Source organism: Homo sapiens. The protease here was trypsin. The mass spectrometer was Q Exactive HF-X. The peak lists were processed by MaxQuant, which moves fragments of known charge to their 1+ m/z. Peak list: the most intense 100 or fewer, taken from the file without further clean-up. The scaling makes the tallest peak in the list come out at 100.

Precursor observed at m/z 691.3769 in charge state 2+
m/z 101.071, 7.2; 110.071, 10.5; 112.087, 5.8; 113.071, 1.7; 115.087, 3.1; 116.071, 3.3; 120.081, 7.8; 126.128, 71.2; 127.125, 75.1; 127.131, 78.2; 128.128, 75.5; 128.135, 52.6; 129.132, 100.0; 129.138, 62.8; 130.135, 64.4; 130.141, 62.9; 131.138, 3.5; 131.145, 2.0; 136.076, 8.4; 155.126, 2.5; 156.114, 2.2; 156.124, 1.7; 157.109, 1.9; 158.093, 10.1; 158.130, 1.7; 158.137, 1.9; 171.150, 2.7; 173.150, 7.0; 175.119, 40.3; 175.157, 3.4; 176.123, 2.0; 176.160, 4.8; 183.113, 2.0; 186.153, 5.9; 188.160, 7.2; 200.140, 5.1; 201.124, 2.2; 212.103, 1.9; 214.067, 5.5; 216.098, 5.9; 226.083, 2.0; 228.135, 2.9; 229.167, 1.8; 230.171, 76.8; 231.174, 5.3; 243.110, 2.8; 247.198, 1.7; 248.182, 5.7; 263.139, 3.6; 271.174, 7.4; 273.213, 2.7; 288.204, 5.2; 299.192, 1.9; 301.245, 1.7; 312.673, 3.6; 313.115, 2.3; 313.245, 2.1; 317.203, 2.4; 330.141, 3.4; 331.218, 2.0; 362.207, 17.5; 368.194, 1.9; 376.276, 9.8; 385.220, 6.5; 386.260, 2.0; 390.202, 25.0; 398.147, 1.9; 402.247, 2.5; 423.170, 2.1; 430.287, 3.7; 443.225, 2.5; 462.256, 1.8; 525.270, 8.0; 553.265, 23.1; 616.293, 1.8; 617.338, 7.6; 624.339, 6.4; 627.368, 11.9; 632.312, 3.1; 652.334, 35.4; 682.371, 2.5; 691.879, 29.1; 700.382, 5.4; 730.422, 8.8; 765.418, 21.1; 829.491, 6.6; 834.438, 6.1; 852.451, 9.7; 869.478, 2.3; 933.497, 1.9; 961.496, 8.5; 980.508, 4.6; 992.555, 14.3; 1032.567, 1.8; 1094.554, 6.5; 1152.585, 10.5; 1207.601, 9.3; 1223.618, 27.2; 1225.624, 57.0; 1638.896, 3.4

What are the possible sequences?
[TMT6plex]-C[Carbamidomethyl]YVLSQNLR
P(correct): 99%
Next best: -

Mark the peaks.
immonium Q = 101.071, immonium R-NH3 = 112.087, tag reporter = 126.128, tag reporter = 127.125, tag reporter = 127.131, tag reporter = 128.128, tag reporter = 128.135, tag reporter = 129.132, tag reporter = 129.138, tag reporter = 130.135, tag reporter = 130.141, tag reporter = 131.138, tag reporter = 131.145, immonium Y = 136.076, y1-H2O = 157.109, y1-NH3 = 158.093, y1 = 175.119, y1 M+1 = 176.123, internal LS-H2O = 183.113, internal NL-CO = 200.140, internal LS = 201.124, internal SQ = 216.098, internal NL = 228.135, whole tag = 230.171, whole tag M+1 = 231.174, internal QN = 243.110, internal YV = 263.139, y2-NH3 = 271.174, y2 = 288.204, internal SQN = 330.141, a1 = 362.207, y3-NH3 = 385.220, b1 = 390.202, y3 = 402.247, internal LSQN = 443.225, a2 = 525.270, b2 = 553.265, y5 = 617.338, a3 = 624.339, b3 = 652.334, prec-H2O 2+ = 682.371, y6 = 730.422, b4 = 765.418, y7 = 829.491, b5-H2O = 834.438, b5 = 852.451, b6 = 980.508, y8 = 992.555, b7 = 1094.554

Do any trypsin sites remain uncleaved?
None were missed.

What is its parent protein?
Integrin alpha-6 (ITGA6, P23229), residues 154 to 162.